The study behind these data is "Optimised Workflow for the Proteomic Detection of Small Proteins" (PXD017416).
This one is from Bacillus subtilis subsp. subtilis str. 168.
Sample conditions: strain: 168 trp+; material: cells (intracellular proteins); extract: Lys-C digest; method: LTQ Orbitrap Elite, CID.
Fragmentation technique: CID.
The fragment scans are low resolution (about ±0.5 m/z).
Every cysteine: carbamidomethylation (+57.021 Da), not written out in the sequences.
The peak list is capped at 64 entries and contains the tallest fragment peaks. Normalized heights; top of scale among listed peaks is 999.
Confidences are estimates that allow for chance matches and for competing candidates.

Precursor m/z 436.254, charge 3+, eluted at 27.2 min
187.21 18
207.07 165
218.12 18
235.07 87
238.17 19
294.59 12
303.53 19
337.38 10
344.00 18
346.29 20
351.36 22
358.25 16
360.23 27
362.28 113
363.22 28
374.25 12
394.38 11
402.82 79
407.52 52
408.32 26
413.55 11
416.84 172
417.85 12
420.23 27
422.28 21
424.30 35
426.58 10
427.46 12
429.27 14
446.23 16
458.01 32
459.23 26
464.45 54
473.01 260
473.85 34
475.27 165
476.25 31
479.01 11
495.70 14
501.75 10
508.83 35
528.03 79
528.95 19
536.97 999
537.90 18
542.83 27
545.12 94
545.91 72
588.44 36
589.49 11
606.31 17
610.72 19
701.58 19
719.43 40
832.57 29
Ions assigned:
207.07	a2
235.07	b2
360.23	b6²⁺
362.28	y4
363.22	b3
416.84	b7²⁺
422.28	a4
473.01	y9²⁺
475.27	y5
476.25	y5 isotope
536.97	y10²⁺
588.44	y6
589.49	y6 isotope
719.43	b6
832.57	b7
Best candidate: SFQSRLLLGTGK (99%)
Mods: none
Monoisotopic mass: 1305.7405 Da
Share of listed intensity explained: 67%
Bonds covered: 5 of 11
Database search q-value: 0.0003